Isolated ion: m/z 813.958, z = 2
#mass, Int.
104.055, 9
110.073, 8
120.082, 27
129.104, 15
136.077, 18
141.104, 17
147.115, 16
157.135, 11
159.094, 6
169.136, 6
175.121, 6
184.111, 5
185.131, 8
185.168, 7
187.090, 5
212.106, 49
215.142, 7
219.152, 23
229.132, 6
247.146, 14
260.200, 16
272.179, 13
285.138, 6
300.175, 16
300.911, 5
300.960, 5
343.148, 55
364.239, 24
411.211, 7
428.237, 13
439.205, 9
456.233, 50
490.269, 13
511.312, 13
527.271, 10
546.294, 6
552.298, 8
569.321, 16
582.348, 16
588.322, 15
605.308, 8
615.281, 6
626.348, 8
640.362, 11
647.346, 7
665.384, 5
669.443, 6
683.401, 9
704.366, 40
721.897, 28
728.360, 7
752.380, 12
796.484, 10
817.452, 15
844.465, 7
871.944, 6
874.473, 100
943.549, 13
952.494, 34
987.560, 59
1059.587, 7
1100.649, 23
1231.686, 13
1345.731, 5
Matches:
1) LAPNMLIGLGTNGDIK, 99%
Mods: none
Chemical formula: C71H123N19O22S
Calculated mass: 1625.8811 Da
Share of listed intensity explained: 50%
Bond coverage: 12 of 15
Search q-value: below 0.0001
Observed mass: 1625.901 Da
Order not shown by the fragments: L1-A2, N12-D14
Ion assignments:
104.055: imm M
129.104: y1-H2O
147.115: y1
157.135: a2
185.131: b2
260.200: y2
343.148: PNM internal
456.233: PNML internal
527.271: b5
546.294: y5
569.321: PNMLI internal
640.362: b6
647.346: y6
704.366: y7
721.897: y14^2+
817.452: y8
874.473: y9
987.560: y10
1100.649: y11
1231.686: y12
1345.731: y13

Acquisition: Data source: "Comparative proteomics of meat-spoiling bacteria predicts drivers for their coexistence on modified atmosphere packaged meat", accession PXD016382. Sample conditions: material: bacterial cells; medium: meat simulation medium; time: exponential growth phase. The proteins had been digested by trypsin. Instrument: Q Exactive HF-X; fragmentation: HCD.